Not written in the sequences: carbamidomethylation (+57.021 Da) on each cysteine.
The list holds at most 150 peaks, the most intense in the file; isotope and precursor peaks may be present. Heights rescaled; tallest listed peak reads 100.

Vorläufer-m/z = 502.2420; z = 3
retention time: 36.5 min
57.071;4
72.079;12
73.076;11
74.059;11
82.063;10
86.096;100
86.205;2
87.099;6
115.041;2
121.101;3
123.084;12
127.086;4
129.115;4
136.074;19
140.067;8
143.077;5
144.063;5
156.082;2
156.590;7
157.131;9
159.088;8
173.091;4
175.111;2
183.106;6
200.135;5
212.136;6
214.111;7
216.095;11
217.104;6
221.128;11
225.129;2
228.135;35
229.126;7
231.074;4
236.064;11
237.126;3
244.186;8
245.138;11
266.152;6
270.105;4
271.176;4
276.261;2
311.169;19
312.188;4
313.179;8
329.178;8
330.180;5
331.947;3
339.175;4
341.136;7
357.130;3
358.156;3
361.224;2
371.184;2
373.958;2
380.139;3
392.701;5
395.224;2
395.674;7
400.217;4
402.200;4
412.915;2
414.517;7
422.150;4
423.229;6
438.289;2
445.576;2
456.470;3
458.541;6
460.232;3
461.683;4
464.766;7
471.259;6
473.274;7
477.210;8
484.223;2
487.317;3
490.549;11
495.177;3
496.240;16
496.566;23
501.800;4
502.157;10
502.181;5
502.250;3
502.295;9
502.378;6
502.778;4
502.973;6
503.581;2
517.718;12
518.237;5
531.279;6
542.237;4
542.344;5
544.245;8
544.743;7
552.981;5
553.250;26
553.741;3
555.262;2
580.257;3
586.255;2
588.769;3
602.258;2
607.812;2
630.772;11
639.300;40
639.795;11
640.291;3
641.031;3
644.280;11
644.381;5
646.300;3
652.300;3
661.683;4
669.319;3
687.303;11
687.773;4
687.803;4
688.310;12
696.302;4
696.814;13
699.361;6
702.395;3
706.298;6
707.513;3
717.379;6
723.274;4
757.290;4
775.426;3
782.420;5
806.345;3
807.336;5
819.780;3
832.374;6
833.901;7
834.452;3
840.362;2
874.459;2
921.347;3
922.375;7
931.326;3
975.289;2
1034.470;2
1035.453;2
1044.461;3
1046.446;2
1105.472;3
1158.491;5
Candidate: LNTAAIDTYDDHR 99%
Modified residues: none
Elemental formula: C63H97N19O24
Calculated mass: 1503.6954 Da
Error: +5.8 ppm
Intensity explained: 40%
Bonds covered: 8 of 12
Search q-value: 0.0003
Protein match: 3-phosphoshikimate 1-carboxyvinyltransferase (L484_025581, W9RXC5)
Position in protein: 473-485
Precursor neutral mass: 1503.704 Da
Peak labels:
* 156.590 = y2++ +HR
* 542.237 = y4+ +DD
* 806.345 = y6+ +TY
* 1034.470 = y8+ +ID
* 1105.472 = y9+ +A
* 553.250 = y9++
* 588.769 = y10++ +A
* 639.300 = y11++ +T
* 696.302 = y12++ +N
* 228.135 = b2+ +LN
* 329.178 = b3+ +T
* 400.217 = b4+ +A
* 471.259 = b5+ +A
* 699.361 = b7+ +ID
* 544.245 = y9-H2O++
* 580.257 = y10-NH3++
* 630.772 = y11-NH3++
* 687.303 = y12-H2O++
* 311.169 = b3-H2O+
* 782.420 = b8-H2O+
* 496.240 = precursor-H2O+++
* 496.566 = precursor-NH3+++
* 173.091 = int(TA)
* 74.059 = imm T
* 86.096 = imm L/I
* 129.115 = imm R
* 136.074 = imm Y
* 87.099 = imm L/I M+1
* 544.743 = y9-H2O++ M+1
* 687.803 = y12-H2O++ M+1

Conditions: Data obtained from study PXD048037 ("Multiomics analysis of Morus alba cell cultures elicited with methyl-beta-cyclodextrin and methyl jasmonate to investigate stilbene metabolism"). This one is from Morus alba. Sample conditions: material: suspension culture cells; extract: total protein, phenol extraction, tryptic digest. Digestion enzyme: trypsin. Fragmentation: CID; instrument: 6550 iFunnel Q-TOF LC/MS.